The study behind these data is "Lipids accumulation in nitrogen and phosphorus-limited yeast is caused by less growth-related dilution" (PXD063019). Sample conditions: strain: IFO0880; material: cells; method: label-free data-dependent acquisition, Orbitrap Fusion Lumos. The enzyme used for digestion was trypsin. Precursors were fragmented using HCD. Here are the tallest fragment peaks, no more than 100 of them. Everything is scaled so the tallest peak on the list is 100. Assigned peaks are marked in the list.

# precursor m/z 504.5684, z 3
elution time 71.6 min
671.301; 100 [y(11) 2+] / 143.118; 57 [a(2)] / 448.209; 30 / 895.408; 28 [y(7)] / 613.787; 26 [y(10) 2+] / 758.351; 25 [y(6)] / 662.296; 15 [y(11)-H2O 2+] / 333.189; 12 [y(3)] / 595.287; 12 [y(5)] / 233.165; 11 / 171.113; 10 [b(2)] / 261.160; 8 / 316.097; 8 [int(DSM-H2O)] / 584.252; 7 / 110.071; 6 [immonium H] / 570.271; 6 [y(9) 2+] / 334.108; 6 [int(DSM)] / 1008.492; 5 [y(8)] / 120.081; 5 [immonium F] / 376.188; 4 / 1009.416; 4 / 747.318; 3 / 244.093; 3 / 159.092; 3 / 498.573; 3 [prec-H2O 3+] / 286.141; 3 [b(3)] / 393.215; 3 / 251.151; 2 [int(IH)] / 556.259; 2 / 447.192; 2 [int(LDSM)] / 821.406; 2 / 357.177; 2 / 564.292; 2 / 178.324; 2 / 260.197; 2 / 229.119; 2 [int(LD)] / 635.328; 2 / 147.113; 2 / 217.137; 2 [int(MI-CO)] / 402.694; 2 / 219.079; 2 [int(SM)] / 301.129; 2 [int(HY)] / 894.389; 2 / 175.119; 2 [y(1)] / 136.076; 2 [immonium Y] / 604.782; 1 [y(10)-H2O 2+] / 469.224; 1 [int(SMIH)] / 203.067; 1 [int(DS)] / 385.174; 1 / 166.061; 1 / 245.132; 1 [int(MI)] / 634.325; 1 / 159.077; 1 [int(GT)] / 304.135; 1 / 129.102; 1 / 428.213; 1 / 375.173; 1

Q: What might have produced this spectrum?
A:
* GLDSMIHYFDGTR (near certain)

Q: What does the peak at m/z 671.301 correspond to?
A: m/z 671.301 is identified as y(11) 2+, representing the last 11 residues (DSMIHYFDGTR), charge 2+.